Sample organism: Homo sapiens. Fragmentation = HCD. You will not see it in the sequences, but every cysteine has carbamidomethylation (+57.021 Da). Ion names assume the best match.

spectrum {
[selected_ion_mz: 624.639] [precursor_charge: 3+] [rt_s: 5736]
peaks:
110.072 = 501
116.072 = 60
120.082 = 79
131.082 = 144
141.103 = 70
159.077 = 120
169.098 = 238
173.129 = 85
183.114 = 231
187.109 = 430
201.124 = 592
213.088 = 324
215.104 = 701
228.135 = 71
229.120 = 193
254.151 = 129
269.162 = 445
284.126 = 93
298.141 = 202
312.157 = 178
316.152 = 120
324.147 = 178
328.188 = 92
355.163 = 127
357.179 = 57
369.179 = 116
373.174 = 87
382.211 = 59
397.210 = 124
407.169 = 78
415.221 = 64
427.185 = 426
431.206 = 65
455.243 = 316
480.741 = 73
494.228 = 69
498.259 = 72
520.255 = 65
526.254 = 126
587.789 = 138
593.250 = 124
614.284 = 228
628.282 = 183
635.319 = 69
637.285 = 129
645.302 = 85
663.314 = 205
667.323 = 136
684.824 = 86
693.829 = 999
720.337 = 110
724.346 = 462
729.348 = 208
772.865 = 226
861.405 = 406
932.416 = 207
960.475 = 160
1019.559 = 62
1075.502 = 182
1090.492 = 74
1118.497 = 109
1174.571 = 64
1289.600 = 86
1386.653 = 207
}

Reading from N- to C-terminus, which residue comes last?
Leucine or isoleucine, L/I.

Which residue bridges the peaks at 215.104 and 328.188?
The gap is 113.084, which matches leucine or isoleucine (L/I), residue mass 113.084.

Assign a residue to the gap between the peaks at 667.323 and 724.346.
A difference of 57.023 is observed; it matches glycine (G), residue mass 57.021.

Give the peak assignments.
110.072 is imm(H) | 131.082 is internal SA-CO | 141.103 is internal AP-CO | 159.077 is internal SA | 169.098 is internal AP | 173.129 is internal IS-CO | 183.114 is internal IS-H2O | 187.109 is a2 | 201.124 is internal IS | 213.088 is internal PD | 215.104 is b2 | 229.120 is internal DI | 269.162 is y2 | 284.126 is internal APD | 298.141 is internal DIS-H2O | 312.157 is internal PDV | 316.152 is internal DIS | 324.147 is internal WH | 328.188 is b3 | 397.210 is b4-H2O | 407.169 is internal HGPD | 415.221 is b4 | 427.185 is internal PDVD | 431.206 is y7++ | 455.243 is y3 | 480.741 is y8++ | 526.254 is internal PDVDV | 587.789 is y10++ | 645.302 is y11++ | 663.314 is internal PDVDVH | 667.323 is y5 | 684.824 is y12-H2O++ | 693.829 is y12++ | 720.337 is y13-H2O++ | 724.346 is y6 | 729.348 is y13++ | 772.865 is y14++ | 861.405 is y7 | 960.475 is y8 | 1075.502 is y9 | 1174.571 is y10 | 1289.600 is y11 | 1386.653 is y12

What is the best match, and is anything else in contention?
VDISAPDVDVHGPDWHL - confident, 99%

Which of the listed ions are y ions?
y2, y3, y5, y6, y7, y8, y9, y10, y11, y12, y13 and y14.

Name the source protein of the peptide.
Neuroblast differentiation-associated protein AHNAK (AHNAK, Q09666), residues 1364 to 1380.